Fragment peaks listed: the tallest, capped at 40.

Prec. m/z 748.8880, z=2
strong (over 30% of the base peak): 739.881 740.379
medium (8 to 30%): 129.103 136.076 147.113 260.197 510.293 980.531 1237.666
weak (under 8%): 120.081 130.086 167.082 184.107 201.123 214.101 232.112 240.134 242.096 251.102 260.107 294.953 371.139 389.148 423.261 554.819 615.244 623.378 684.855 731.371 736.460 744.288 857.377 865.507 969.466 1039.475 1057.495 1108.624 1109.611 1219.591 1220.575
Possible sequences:
#1 QMEKDELLSYIK (almost certain, 99%)
Formula: C66H109N15O22S; Calculated mass: 1495.7592 Da; Intensity explained: 87%; Backbone bonds with an ion: 11 of 11; Source protein: CCA tRNA nucleotidyltransferase 1, mitochondrial (TRNT1, Q96Q11); Location: 421-432; Species: Homo sapiens; Neutral mass: 1495.761 Da
Identified fragments: 147.113: y1 | 260.197: y2 | 423.261: y3 | 510.293: y4 | 623.378: y5 | 736.460: y6 | 865.507: y7 | 980.531: y8 | 1108.624: y9 | 554.819: y9^2 | 1237.666: y10 | 684.855: y11^2 | 260.107: b2 | 389.148: b3 | 129.103: y1-H2O | 130.086: y1-NH3 | 242.096: b2-H2O | 371.139: b3-H2O | 615.244: b5-NH3 | 744.288: b6-NH3 | 857.377: b7-NH3 | 969.466: b8-H2O | 1057.495: b9-NH3 | 232.112: a2 | 739.881: parent-H2O^2 | 740.379: parent-NH3^2 | 201.123: int(LS) | 251.102: int(SY) | 136.076: Y immonium

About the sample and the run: The sample was obtained from Homo sapiens. MS/MS fragmentation: HCD.